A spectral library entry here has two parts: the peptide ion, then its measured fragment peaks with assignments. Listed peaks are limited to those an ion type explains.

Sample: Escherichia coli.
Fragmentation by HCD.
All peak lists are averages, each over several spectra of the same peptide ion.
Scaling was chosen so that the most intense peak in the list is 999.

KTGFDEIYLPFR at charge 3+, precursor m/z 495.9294
120.0819 (401) imm. F
136.0768 (951) imm. Y
175.1204 (521) y(1)
210.1254 (178) y(3)(2+)
217.1358 (110) internal-PF-CO
245.1313 (102) internal-PF
402.2164 (163) y(3)-NH3
419.2435 (999) y(3)
532.3296 (335) y(4)
549.2653 (115) b(5)
678.3118 (306) b(6)
695.3917 (651) y(5)
791.3973 (253) b(7)
954.4620 (112) b(8)
Reliability: 99%

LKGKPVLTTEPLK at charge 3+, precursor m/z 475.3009
129.1024 (999) y(1)-H2O
130.0866 (188) y(1)-NH3
147.1130 (256) y(1)
357.2499 (145) y(3)
499.3034 (77) y(9)(2+)
587.3394 (73) y(5)
655.9059 (99) y(12)(2+)
688.3858 (166) y(6)
801.4716 (100) y(7)
997.5923 (124) y(9)
Reliability: 99%

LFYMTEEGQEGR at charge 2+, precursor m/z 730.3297
102.0553 (227) imm. E
120.0809 (934) imm. F
136.0756 (725) imm. Y
175.1189 (286) y(1)
232.1402 (172) y(2)
233.1646 (999) a(2)
241.0813 (179) internal-EE-H2O
259.0924 (226) internal-EE
261.1595 (872) b(2)
267.1160 (446) internal-YM-CO
295.1107 (212) internal-YM
424.2227 (221) b(3)
546.2627 (367) y(5)
675.3066 (346) y(6)
804.3463 (373) y(7)
905.3952 (915) y(8)
1036.4365 (614) y(9)
1199.4980 (596) y(10)
Reliability: 99%